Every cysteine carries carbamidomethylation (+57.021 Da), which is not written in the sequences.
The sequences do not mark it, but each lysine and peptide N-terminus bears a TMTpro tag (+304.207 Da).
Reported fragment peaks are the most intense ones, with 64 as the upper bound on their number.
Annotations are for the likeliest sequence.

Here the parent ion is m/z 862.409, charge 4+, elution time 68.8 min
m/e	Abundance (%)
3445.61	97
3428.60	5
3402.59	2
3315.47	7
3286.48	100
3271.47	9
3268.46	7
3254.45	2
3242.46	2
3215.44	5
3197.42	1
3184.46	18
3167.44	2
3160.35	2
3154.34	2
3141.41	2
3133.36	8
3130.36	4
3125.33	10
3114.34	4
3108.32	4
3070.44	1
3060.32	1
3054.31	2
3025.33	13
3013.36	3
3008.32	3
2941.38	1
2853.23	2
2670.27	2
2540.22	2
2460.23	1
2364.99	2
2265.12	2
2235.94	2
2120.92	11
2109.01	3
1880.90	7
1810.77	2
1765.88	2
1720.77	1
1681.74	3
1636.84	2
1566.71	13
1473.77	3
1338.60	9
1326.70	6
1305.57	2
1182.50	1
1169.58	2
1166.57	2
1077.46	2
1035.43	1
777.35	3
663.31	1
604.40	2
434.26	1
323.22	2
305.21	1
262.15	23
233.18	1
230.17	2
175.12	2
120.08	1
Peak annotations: 175.12 [y1 +R]; 262.15 [y2 +S]; 663.31 [y6]; 777.35 [y7 +N]; 1035.43 [y9 +EE]; 1182.50 [y10 +F]; 1338.60 [y11 +R]; 1566.71 [y13 +LD]; 1681.74 [y14 +D]; 1810.77 [y15 +E]; 2120.92 [y17 +FY]; 2235.94 [y18 +D]; 2364.99 [y19 +E]; 3013.36 [y22 +SKE]; 434.26 [b1 +E]; 1326.70 [b6]; 1473.77 [b7 +F]; 1636.84 [b8 +Y]; 1765.88 [b9 +E]; 1880.90 [b10 +D]; 2109.01 [b12 +LD]; 2265.12 [b13 +R]; 2670.27 [b16 +FEE]; 3070.44 [b20]; 3167.44 [b21-H2O]; 120.08 [Imm-F]; 305.21 [intact tag]
Peptide: ESKEEDFYEDLDRFEENGTQDSR - confident, 99%
Molecular formula: C134[13C]14H222N34[15N]4O56
Theoretical neutral mass: 3445.6043 Da
Intensity explained: 25%
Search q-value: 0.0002
Source protein: Guanylate cyclase soluble subunit beta-1 (Gucy1b1, P20595)
Location: 185-207
Precursor neutral mass: 3445.607 Da

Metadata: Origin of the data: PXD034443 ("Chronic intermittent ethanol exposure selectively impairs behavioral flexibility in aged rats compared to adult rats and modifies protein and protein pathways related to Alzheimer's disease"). Biological source: Rattus norvegicus. Sample details: material: hippocampus; time: aged (70 weeks old at start); tmt mix: ethanol gavage and water gavage rats; fraction: 4. Proteolysis: trypsin. Acquired on Q Exactive HF.